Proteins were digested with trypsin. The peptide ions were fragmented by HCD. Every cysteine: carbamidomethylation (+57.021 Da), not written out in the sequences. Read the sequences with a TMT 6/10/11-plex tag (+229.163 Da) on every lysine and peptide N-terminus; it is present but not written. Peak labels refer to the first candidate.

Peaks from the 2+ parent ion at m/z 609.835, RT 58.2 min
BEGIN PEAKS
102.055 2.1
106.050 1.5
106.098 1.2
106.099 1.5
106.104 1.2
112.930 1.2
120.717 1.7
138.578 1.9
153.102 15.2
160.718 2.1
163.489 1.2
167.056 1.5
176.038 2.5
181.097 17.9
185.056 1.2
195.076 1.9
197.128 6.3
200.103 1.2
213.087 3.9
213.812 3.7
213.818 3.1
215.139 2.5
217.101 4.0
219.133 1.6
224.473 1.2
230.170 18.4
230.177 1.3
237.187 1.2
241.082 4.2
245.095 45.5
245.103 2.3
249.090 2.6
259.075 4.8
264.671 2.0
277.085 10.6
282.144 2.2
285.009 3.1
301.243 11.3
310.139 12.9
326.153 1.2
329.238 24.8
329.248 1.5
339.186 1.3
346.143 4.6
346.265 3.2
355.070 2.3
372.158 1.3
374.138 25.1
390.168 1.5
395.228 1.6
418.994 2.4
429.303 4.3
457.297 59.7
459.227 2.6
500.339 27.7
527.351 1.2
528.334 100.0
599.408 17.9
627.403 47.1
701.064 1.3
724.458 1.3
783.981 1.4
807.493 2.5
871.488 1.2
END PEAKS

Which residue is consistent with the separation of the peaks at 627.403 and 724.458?
The distance between the peaks is 97.055, which fits the residue mass of proline (P), 97.053.

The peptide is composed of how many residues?
A total of 9 residues.

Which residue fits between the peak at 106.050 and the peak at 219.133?
Peak-to-peak difference 113.083; matches leucine or isoleucine (L/I), residue mass 113.084.

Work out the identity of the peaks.
106.050 y1, 219.133 y2, 329.238 b1, 457.297 b2, 528.334 b3, 627.403 b4, 724.458 b5, 871.488 b6, 807.493 b6-CH4SO, 301.243 a1, 429.303 a2, 500.339 a3, 599.408 a4, 197.128 int(VP), 200.103 int(QA), 217.101 int(PM(ox)-CO), 245.095 int(PM(ox)), 249.090 int(M(ox)E-CO), 259.075 int(M(ox)E-H2O), 277.085 int(M(ox)E), 372.158 int(M(ox)EI-H2O), 374.138 int(PM(ox)E), 390.168 int(M(ox)EI), 102.055 Imm-E, 230.170 cleaved tag

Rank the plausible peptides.
VQAVPM(ox)EIS
Assignment confidence: almost certain
Also possible: none

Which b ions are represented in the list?
b1, b2, b3, b4, b5 and b6.